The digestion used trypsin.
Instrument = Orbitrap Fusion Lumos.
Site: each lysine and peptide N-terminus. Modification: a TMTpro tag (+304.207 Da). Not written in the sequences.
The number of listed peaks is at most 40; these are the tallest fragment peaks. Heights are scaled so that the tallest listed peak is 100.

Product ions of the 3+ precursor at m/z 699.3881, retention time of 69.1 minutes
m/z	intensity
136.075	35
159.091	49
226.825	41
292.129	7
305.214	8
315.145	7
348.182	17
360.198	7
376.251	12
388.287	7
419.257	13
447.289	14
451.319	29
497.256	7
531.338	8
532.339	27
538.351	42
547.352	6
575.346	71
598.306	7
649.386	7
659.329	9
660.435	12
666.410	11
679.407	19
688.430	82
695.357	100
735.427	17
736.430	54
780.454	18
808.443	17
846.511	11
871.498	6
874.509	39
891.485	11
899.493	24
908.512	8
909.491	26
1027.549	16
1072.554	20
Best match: AAQIWWQQNQSK (99%)
Elemental formula: C83[13C]14H148N22[15N]4O25; Calculated monoisotopic mass: 2095.1460 Da; Precursor neutral mass: 2095.142 Da
Fragment ions:
136.075	35	n/a
159.091	49	imm W
226.825	41	n/a
292.129	7	n/a
305.214	8	tag ion
315.145	7	int WQ
348.182	17	n/a
360.198	7	n/a
376.251	12	b1
388.287	7	n/a
419.257	13	n/a
447.289	14	b2
451.319	29	y1
497.256	7	n/a
531.338	8	n/a
532.339	27	n/a
538.351	42	y2
547.352	6	a3
575.346	71	b3
598.306	7	n/a
649.386	7	y3-NH3
659.329	9	n/a
660.435	12	a4
666.410	11	y3
679.407	19	n/a
688.430	82	b4
695.357	100	n/a
735.427	17	n/a
736.430	54	n/a
780.454	18	y4
808.443	17	n/a
846.511	11	a5
871.498	6	n/a
874.509	39	b5
891.485	11	y5-NH3
899.493	24	n/a
908.512	8	y5
909.491	26	n/a
1027.549	16	n/a
1072.554	20	n/a
Another precursor seems to contribute: NIFGYQYTIPTHQGR/3 at m/z 700.37, with y3 360.20, y4 497.26, b2 532.34, y5 598.31, b3 679.41, y6 695.36, b4 736.43, y7 808.44, b5 899.49, y8 909.49, b6 1027.55, y9 1072.55